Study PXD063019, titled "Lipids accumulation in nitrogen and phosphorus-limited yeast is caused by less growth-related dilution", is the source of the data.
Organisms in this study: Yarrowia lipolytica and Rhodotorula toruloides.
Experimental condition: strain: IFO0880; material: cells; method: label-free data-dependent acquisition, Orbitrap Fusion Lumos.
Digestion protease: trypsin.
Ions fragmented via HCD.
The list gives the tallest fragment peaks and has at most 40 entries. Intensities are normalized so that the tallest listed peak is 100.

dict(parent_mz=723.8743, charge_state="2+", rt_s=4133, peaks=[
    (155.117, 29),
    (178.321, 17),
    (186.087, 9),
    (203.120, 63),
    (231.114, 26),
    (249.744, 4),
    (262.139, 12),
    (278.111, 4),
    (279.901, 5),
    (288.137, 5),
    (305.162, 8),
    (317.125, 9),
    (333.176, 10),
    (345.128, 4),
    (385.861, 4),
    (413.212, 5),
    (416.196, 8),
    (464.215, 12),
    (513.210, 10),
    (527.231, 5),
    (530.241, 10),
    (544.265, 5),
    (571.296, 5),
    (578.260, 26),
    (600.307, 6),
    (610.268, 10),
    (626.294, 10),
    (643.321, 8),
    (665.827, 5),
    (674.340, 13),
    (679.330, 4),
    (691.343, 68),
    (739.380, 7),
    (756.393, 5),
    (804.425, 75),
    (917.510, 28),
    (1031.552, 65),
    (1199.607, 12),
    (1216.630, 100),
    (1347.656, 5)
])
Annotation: 262.139 [y2 +DK]; 333.176 [y3 +A]; 464.215 [y4 +M]; 578.260 [y5 +N]; 691.343 [y6 +L]; 804.425 [y7 +I]; 917.510 [y8 +L]; 1031.552 [y9 +N]; 1216.630 [y11 +GQ]; 674.340 [y12^2 +M]; 231.114 [b2 +VM]; 288.137 [b3 +G]; 416.196 [b4 +Q]; 530.241 [b5 +N]; 643.321 [b6 +L]; 1199.607 [y11-17]; 600.307 [y11-17^2]; 665.827 [y12-17^2]; 513.210 [b5-17]; 626.294 [b6-17]; 739.380 [b7-17]; 203.120 [a2]; 186.087 [GQ internal]; 317.125 [MGQ internal]; 413.212 [GQNL internal]
Putative IDs:
* VMGQNLILNMADK | secure, 99%
Modified residues: none
Chemical formula: C61H107N17O19S2
Precursor error: -2.1 ppm
Share of listed intensity explained: 84%
Specificity: one end was not made by the enzyme
Residues whose order the peaks leave open: D12-K13